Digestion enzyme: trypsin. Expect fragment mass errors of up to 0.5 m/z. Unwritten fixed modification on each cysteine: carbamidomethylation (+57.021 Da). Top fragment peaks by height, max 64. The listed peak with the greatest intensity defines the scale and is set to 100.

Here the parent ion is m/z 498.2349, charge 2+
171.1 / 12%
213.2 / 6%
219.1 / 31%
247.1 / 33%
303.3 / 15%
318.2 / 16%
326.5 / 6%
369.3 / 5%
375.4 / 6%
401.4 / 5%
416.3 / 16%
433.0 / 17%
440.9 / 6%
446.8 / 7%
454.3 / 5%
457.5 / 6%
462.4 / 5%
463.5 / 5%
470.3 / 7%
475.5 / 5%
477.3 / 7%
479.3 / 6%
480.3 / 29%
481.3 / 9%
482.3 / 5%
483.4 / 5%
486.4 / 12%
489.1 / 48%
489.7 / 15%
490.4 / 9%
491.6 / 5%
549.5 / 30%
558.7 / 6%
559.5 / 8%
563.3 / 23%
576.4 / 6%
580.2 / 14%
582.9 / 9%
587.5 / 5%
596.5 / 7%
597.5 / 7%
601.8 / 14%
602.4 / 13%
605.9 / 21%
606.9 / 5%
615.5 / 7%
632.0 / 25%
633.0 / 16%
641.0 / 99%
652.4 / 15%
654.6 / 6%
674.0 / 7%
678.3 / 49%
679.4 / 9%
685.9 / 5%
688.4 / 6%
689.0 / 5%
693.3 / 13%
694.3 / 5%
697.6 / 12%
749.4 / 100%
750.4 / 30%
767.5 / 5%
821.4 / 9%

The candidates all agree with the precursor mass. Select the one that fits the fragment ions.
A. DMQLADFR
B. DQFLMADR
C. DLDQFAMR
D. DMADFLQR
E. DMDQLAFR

Answer: D
Match counts for b and y ions: 7 for A, 4 for B, 5 for C, 13 for D and 7 for E.

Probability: 99%
Annotated peaks:
219.1,a2
247.1,b2
303.3,y2
318.2,b3
416.3,y3
433.0,b4
489.1,precursor-18^2+
563.3,y4
580.2,b5
678.3,y5
679.4,y5 isotope
693.3,b6
694.3,b6 isotope
749.4,y6
750.4,y6 isotope
821.4,b7